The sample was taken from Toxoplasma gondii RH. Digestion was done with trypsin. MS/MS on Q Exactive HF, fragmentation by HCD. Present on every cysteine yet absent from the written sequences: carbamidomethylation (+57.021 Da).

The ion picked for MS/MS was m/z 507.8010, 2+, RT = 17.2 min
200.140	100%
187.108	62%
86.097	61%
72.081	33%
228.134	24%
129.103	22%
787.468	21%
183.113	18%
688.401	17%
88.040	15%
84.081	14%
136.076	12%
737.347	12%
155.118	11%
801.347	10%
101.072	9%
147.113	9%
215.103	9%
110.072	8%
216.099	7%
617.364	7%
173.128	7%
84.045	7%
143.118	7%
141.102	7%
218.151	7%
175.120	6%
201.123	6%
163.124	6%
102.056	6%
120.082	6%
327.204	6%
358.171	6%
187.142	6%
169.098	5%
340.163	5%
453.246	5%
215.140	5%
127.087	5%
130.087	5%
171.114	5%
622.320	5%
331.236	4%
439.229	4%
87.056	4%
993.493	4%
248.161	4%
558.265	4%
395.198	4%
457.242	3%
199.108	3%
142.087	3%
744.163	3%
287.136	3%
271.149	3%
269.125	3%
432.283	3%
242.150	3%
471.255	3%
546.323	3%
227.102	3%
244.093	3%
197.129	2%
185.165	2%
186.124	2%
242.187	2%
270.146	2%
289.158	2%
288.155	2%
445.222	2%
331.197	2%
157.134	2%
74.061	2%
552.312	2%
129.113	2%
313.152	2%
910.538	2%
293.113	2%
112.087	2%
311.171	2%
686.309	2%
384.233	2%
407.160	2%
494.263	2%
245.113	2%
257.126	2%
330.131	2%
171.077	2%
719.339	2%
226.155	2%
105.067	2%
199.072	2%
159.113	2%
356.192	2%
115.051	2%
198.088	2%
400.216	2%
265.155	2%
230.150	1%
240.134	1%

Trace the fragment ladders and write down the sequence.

The precursor at m/z 507.8010, charge 2+, has a neutral mass of 1013.587 Da.

y series, read from the C-terminus, beginning at water plus a proton (19.018):
y1 147.113: +128.095 = K
y2 218.151: +71.038 = A
y3 331.236: +113.085 = L/I
y4 432.283: +101.047 = T
y5 546.323: +114.040 = N
y6 617.364: +71.041 = A
y7 688.401: +71.037 = A
y8 787.468: +99.067 = V
Difference between MH+ and the last y ion: 227.13 = a gap consistent with A + R, or L/I + N, or Q + V

Series: b; read from: N-terminus; start: a proton (1.007):
b2 228.134: +227.127 = a gap consistent with A + R, or L/I + N, or Q + V
b3 327.204: +99.070 = V

Putting the steps together: <gap 227.127>VAANTLAK. This is not a full sequence. Leu and Ile weigh the same, so both are written L.

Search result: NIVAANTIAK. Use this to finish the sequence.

- NI: calculated 227.127, observed 227.127
Calculated mass 1013.587 Da; observed 1013.587 Da.

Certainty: confident, 99%
Interpreted peaks:
* 72.08 = immonium V
* 74.06 = immonium T
* 84.08 = immonium K-NH3
* 86.10 = immonium L/I
* 87.06 = a1
* 129.10 = y1-H2O
* 130.09 = y1-NH3
* 143.12 = int. VA-CO
* 147.11 = y1
* 171.11 = int. VA
* 197.13 = int. TI-H2O
* 198.09 = int. NT-H2O
* 200.14 = a2
* 201.12 = y2-NH3
* 215.14 = int. TI
* 216.10 = int. NT
* 218.15 = y2
* 228.13 = b2
* 242.15 = int. VAA
* 257.13 = int. AAN
* 265.16 = y5-NH3 2+
* 269.13 = int. ANT-H2O
* 287.14 = int. ANT
* 327.20 = b3
* 331.24 = y3
* 356.19 = int. VAAN
* 358.17 = int. AANT
* 432.28 = y4
* 546.32 = y5
* 617.36 = y6
* 688.40 = y7
* 787.47 = y8